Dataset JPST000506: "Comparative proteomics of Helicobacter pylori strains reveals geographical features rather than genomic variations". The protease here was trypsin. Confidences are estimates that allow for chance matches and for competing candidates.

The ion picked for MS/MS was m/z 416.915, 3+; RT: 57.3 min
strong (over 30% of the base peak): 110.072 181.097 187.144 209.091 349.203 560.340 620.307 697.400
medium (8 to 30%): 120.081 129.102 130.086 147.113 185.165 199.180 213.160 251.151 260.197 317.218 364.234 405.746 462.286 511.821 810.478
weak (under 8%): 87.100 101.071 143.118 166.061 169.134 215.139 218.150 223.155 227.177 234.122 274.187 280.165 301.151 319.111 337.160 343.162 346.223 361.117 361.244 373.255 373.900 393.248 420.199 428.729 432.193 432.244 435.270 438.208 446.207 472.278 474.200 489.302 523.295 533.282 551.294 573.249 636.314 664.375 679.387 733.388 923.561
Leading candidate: EPVLIHAQTLK - 0.99
Mods: none | Formula: C57H97N15O16 | Calculated mass: 1247.7238 Da | Cleavages seen: 10 of 10 | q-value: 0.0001 | Protein match: 1-deoxy-D-xylulose-5-phosphate synthase (dxs, O25121) | Taxon: Helicobacter pylori | Order not shown by the fragments: none
Identified fragments: {"101.071": "Q immonium", "110.072": "H immonium", "129.102": "y1-H2O", "130.086": "y1-NH3", "147.113": "y1", "185.165": "int(VL-CO)", "199.180": "int(LI-CO)", "209.091": "b2-H2O", "213.160": "int(VL)", "223.155": "int(IH-CO)", "227.177": "int(LI)", "251.151": "int(IH)", "260.197": "y2", "301.151": "int(AQT)", "337.160": "int(HAQ)", "349.203": "y6^2", "361.244": "y3", "364.234": "int(LIH)", "373.900": "y10^3", "405.746": "y7^2", "435.270": "int(LIHA)", "438.208": "int(HAQT)", "462.286": "y8^2", "472.278": "y4-NH3", "489.302": "y4", "511.821": "y9^2", "560.340": "y5", "679.387": "y6-H2O", "697.400": "y6", "810.478": "y7", "923.561": "y8"}
Apparently also in the isolation window: TLGMDGLK [z=2] - b2 215.139, y3 317.218, y4 432.244, y6 620.307, y7 733.388